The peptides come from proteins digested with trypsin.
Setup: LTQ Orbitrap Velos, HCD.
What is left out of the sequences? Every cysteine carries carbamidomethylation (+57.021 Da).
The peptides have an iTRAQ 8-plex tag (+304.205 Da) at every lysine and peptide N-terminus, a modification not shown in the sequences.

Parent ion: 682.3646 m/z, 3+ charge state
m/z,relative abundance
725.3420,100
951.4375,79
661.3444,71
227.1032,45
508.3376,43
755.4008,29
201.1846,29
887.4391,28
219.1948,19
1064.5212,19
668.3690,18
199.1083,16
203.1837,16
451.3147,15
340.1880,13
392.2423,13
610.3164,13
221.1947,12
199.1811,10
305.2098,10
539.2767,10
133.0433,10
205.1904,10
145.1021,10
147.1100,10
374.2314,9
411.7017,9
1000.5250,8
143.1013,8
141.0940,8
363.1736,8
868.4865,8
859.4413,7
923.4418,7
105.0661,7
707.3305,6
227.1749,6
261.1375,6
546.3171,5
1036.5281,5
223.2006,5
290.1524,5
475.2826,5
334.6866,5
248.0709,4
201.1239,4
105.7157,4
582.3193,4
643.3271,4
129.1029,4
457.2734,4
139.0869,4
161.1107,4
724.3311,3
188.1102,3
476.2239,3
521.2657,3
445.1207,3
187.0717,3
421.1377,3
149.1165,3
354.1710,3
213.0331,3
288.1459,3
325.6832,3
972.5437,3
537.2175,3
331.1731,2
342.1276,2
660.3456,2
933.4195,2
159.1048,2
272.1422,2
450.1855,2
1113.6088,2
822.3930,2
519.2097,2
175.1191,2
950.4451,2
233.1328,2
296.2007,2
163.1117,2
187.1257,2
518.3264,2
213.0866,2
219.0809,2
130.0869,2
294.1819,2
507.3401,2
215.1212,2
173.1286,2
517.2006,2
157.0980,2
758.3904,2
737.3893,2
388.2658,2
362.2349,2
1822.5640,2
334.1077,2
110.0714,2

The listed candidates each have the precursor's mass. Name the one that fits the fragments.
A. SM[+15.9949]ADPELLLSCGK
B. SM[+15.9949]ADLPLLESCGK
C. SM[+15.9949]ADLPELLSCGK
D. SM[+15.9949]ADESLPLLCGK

Option A: SM[+15.9949]ADPELLLSCGK. Matched b and y ions stand at 13 for A, 9 for B, 11 for C and 8 for D.

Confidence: firm, 99%
Interpreted peaks: 725.3420 -> b_4; 951.4375 -> b_6; 661.3444 -> b_4-64; 227.1032 -> int(PE); 508.3376 -> y_2; 755.4008 -> y_4; 887.4391 -> b_6-64; 1064.5212 -> b_7; 668.3690 -> y_3; 199.1083 -> int(PE-28); 451.3147 -> y_1; 340.1880 -> int(PEL); 392.2423 -> b_1; 610.3164 -> b_3; 199.1811 -> int(LL-28); 305.2098 -> cleaved tag; 539.2767 -> b_2; 133.0433 -> imm. C(cam); 1000.5250 -> b_7-64; 868.4865 -> y_5; 923.4418 -> a_6; 707.3305 -> b_4-18; 227.1749 -> int(LL); 546.3171 -> b_3-64; 1036.5281 -> a_7; 475.2826 -> b_2-64; 334.6866 -> y_3^2+; 248.0709 -> int(SC); 201.1239 -> int(LS); 582.3193 -> a_3; 521.2657 -> b_2-18; 187.0717 -> int(AD); 342.1276 -> int(DPE); 933.4195 -> b_6-18; 1113.6088 -> b_8-64; 822.3930 -> b_5; 213.0866 -> int(DP); 219.0809 -> int(M[+15.9949]A); 173.1286 -> int(LS-28); 758.3904 -> b_5-64; 737.3893 -> y_4-18; 334.1077 -> int(M[+15.9949]AD)